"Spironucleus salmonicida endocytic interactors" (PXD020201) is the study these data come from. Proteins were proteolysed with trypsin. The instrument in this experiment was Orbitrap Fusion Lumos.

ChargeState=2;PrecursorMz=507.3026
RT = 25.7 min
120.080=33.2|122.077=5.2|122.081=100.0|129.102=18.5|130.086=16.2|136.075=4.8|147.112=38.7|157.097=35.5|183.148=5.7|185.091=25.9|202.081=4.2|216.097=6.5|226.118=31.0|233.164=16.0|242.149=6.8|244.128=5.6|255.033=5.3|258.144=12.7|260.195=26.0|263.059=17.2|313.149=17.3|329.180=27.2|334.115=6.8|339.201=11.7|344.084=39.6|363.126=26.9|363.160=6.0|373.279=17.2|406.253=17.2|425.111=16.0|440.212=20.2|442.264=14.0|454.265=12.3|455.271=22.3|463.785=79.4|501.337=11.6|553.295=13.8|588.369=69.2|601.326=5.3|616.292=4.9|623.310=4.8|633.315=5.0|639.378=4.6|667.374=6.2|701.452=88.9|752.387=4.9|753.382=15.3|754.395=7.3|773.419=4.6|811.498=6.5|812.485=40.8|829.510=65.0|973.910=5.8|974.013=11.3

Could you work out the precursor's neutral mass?
With 1.00728 as the proton mass, (m/z − 1.00728) × 2 = 1012.591 Da.

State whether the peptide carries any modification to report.
No reportable modification.

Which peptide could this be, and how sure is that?
SPQLSQLIK
Match confidence: very high
Close rivals: n/a

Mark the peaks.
{"129.102": "y1-H2O+", "130.086": "y1-NH3+", "147.112": "y1+", "157.097": "a2+", "185.091": "b2+", "216.097": "SQ internal", "226.118": "PQ internal", "242.149": "QL internal", "260.195": "y2+", "313.149": "b3+", "329.180": "QLS internal", "339.201": "PQL internal", "373.279": "y3+", "406.253": "y7-H2O++", "442.264": "LSQL internal", "455.271": "y8-NH3++", "463.785": "y8++", "501.337": "y4+", "588.369": "y5+", "623.310": "b6-H2O+", "667.374": "PQLSQL internal", "701.452": "y6+", "811.498": "y7-H2O+", "812.485": "y7-NH3+", "829.510": "y7+"}

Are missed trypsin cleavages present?
No site was missed.

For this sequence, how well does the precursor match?
Using the theoretical m/z of 507.3031, one obtains an error of -1.0 ppm.

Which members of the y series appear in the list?
y1, y2, y3, y4, y5, y6, y7 and y8.